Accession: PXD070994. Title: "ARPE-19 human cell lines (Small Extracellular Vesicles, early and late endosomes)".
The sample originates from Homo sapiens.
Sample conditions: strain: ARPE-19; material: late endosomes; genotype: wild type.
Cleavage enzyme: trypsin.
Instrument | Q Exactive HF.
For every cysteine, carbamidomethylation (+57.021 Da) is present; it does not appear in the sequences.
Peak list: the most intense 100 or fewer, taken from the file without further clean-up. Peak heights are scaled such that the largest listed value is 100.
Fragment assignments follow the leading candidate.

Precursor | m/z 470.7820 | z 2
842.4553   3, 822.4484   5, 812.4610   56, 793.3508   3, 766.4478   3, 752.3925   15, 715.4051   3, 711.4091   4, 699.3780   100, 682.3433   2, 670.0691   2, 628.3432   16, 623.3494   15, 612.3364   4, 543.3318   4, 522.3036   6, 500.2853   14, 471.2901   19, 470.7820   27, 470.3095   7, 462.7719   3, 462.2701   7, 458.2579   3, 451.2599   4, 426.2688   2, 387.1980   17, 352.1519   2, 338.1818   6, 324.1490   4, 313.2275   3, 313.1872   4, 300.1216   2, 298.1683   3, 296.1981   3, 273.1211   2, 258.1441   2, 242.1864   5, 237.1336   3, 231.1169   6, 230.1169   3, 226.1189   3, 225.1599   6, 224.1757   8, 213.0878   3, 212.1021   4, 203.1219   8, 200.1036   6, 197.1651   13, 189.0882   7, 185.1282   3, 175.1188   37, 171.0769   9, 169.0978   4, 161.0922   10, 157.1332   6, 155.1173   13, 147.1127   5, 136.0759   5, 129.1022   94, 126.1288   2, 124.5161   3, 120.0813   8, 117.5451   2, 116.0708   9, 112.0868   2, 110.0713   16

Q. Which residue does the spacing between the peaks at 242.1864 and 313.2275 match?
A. The two peaks differ by 71.0411; this matches alanine (A), residue mass 71.0371.

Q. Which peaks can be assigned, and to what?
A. y6 (699.3780), y7 (812.4610), y1 (175.1188), prec^2 (470.7820), y3 (387.1980), y5 (628.3432), y4 (500.2853), b2-H2O (224.1757), prec-NH3^2 (462.2701), b2-NH3 (225.1599), int. AQ (200.1036), int. LA-CO (157.1332), b2 (242.1864), int. LAQ (313.1872), int. PD (213.0878), int. LA (185.1282), b3-NH3 (296.1981), b3 (313.2275), prec-NH3^2 iso1 (462.7719), b7 (766.4478), y2-NH3 (273.1211), y6-NH3 (682.3433), imm(R-NH3) (112.0868), int. LAQL (426.2688)

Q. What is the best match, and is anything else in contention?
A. KLAQLPDR
Conf.: 99%

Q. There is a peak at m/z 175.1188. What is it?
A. The peak at m/z 175.1188 belongs to y1, i.e. the last residue (R), charge 1+.

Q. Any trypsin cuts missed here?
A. Yes: after K1 (1 in all).

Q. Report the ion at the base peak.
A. For m/z 699.3780, the assignment is y6: the last 6 residues (AQLPDR), charge 1+.